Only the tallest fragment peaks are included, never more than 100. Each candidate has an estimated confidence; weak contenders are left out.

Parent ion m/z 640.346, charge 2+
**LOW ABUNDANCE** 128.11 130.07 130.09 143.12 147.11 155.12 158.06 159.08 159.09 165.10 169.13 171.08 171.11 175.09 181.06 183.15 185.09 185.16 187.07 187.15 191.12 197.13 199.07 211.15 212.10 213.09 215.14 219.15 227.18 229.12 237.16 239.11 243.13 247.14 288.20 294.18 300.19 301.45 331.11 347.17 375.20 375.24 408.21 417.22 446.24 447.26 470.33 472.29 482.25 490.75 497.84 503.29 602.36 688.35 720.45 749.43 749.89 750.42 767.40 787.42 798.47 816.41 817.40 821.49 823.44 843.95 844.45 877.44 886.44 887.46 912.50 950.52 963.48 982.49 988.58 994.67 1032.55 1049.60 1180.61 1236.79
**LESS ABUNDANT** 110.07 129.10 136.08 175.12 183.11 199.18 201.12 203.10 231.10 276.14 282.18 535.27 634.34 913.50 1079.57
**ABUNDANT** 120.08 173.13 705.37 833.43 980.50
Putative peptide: VTVFQAVC(cam)SLR
Confidence: 0.99
Cleavages seen: 9 of 10; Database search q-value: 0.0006; Protein: Bridging integrator 2a isoform X1 (bin2a, A0AC58IJR4); Protein positions: 240-250; Protein's organism: Danio rerio; Observed mass: 1278.677 Da; Specificity: one end was not made by the enzyme; Order taken from the database: C8-S9
What each peak is: imm(F) (120.08), int(AV-CO) (143.12), int(AV) (171.11), a2 (173.13), y1 (175.12), b2-H2O (183.11), b2 (201.12), int(VF-CO) (219.15), int(VF) (247.14), int(FQ) (276.14), b3-H2O (282.18), y2 (288.20), b3 (300.19), int(FQA) (347.17), y7-H2O++ (408.21), y7++ (417.22), int(VFQA) (446.24), b4 (447.26), y8-NH3++ (482.25), y8++ (490.75), y4 (535.27), y5 (634.34), y6-NH3 (688.35), y6 (705.37), y7-NH3 (816.41), y7 (833.43), y8-NH3 (963.48), y8 (980.50), y9 (1079.57), y10 (1180.61)

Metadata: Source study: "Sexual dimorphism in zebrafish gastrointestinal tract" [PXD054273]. The biological material was derived from Danio rerio. The sample: material: gastrointestinal tract. Enzyme used for proteolysis: trypsin. Which instrument and fragmentation? Q Exactive HF and HCD.